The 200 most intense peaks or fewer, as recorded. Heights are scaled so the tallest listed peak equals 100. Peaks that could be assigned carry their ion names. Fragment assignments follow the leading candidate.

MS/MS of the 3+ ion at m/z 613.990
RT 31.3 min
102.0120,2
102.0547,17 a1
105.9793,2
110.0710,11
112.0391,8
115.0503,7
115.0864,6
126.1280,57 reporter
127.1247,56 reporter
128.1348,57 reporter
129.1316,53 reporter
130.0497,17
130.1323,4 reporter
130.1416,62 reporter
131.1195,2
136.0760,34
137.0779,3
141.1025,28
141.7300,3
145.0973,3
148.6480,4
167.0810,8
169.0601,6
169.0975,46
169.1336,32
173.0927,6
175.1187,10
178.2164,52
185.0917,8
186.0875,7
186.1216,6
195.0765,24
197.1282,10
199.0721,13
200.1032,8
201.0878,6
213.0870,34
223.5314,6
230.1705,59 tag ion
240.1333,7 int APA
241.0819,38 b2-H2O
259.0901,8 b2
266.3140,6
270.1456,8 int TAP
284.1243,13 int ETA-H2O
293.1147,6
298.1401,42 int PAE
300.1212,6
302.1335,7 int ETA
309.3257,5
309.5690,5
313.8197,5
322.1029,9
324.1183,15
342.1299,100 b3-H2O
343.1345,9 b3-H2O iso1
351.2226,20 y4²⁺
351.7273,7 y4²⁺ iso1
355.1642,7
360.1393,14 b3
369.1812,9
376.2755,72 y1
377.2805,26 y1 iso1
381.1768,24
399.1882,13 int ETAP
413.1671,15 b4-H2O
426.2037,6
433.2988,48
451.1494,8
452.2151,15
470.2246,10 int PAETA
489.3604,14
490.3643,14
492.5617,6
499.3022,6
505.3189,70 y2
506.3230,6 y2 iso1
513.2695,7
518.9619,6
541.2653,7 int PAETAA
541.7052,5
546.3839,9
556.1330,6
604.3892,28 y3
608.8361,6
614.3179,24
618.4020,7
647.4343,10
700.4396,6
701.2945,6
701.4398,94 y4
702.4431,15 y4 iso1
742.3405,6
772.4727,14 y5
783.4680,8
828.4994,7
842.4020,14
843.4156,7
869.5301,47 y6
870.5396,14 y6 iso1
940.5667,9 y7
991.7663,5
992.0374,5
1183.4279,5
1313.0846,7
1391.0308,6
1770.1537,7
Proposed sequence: (ac)-SETAPAETAAPAPVEK(tmt)
Probability: 0.99
Mods: acetylation on the N-terminus and a TMT 6/10/11-plex tag on K16
Calculated mass: 1838.9465 Da
Share of listed intensity explained: 58%
Bond coverage: 9 of 15

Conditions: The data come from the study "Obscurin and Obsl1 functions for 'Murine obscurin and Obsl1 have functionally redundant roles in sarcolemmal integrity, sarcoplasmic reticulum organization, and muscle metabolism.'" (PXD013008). Material from Mus musculus was analysed. The sample: run type: fraction series; material: tibialis anterior muscle. Digestion was done with trypsin. Precursors were fragmented using HCD; instrument: LTQ Orbitrap Elite.